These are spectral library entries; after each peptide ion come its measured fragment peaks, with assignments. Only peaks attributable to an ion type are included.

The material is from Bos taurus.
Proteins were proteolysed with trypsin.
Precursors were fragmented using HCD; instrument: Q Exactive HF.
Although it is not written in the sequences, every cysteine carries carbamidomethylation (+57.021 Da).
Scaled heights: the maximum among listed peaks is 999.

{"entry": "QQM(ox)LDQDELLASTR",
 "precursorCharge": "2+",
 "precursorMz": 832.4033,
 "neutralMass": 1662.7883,
 "MZ": [175.118, 240.098, 257.123, 276.166, 363.198, 387.133, 404.158, 434.239, 500.217, 547.320, 615.247, 660.397, 789.448, 823.397, 823.901, 904.463, 1032.536, 1147.556, 1260.629, 1343.682, 1407.670],
 "int": [143, 189, 262, 127, 515, 958, 98, 443, 103, 265, 223, 170, 237, 877, 999, 306, 376, 557, 287, 157, 182],
 "annotation": ["y1", "b2-NH3", "b2", "y2", "y3", "b3-NH3", "b3", "y4", "b4-NH3", "y5", "b5-NH3", "y6", "y7", "p-H2O++", "p-NH3++", "y8", "y9", "y10", "y11", "y12-CH4SO", "y12"]}
Estimated confidence: 99%

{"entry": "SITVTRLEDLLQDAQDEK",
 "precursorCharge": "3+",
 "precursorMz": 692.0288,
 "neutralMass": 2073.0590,
 "MZ": [147.113, 173.128, 201.123, 258.147, 276.156, 391.185, 408.180, 519.248, 590.276, 705.302, 816.345, 833.356, 837.426, 886.952, 928.490, 928.967, 937.480, 1015.534],
 "int": [153, 999, 286, 82, 132, 78, 61, 68, 192, 279, 155, 242, 119, 69, 73, 93, 709, 172],
 "annotation": ["y1", "a2", "b2", "y2-H2O", "y2", "y3", "y7-H2O++", "y4", "y5", "y6", "y7-NH3", "y7", "y14++", "y15++", "y16-H2O++", "y16-NH3++", "y16++", "b9"]}
Estimated confidence: 99%